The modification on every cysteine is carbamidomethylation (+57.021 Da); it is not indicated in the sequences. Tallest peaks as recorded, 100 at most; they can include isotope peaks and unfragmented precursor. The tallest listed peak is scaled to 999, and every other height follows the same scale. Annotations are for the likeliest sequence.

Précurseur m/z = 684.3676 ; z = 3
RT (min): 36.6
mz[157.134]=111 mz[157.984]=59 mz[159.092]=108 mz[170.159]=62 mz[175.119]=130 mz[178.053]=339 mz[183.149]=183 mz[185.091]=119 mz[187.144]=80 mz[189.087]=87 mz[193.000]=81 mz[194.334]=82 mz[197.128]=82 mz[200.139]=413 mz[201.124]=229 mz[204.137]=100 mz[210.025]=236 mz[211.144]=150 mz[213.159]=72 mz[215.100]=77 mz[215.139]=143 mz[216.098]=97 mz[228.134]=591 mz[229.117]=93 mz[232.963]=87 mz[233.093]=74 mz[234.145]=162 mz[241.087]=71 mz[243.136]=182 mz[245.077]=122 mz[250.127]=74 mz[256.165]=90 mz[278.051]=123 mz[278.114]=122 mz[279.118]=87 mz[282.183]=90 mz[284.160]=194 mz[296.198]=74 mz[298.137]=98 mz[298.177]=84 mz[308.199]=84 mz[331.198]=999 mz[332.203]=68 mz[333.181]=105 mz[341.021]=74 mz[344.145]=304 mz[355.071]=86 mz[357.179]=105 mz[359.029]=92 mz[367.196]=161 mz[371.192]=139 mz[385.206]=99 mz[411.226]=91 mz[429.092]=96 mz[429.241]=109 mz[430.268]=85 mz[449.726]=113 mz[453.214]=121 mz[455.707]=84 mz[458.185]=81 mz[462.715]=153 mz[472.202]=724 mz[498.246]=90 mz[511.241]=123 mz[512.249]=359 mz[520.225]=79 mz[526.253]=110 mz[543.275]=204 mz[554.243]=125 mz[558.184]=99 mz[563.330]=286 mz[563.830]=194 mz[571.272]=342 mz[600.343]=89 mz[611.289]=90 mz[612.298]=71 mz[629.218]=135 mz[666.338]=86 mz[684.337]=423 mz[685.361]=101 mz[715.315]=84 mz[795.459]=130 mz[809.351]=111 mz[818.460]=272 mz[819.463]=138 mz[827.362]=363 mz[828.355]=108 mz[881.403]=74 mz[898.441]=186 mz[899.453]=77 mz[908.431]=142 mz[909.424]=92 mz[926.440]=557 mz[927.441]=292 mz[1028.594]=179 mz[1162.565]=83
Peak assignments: 159.09 immonium W; 201.12 b2; 234.15 y2; 284.16 internal VPS; 298.18 internal PIS; 308.20 internal PPI; 331.20 y3; 332.20 y3 13C; 385.21 internal PISS; 430.27 y4; 512.25 b9 2+; 563.33 y11 2+; 563.83 y11 2+ 13C; 611.29 b5; 612.30 b5 13C; 809.35 b7-H2O; 818.46 y8; 819.46 y8 13C; 827.36 b7; 898.44 a8; 908.43 b8-H2O; 926.44 b8; 927.44 b8 13C; 1028.59 y10
Call: LSSWHTDVPPISSTLVPSK, probability 0.99
Intensity explained: 35% | Bonds covered: 9 of 18 | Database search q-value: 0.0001 | Protein match: Centrosomal protein of 97 kDa (CEP97, Q8IW35) | Protein positions: 646-664 | Precursor neutral mass: 2050.081 Da

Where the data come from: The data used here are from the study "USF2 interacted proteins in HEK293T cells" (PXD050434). The sample originates from Homo sapiens. Conditions of this sample: strain: HEK293T; material: cells; genotype: overexpression of GFP-USF2; treatment: GFP-Trap pull-down (bait GFP-USF2); extract: GFP-Trap eluate. The proteins had been digested by trypsin. Instrument: Orbitrap Exploris 240; fragmentation: HCD.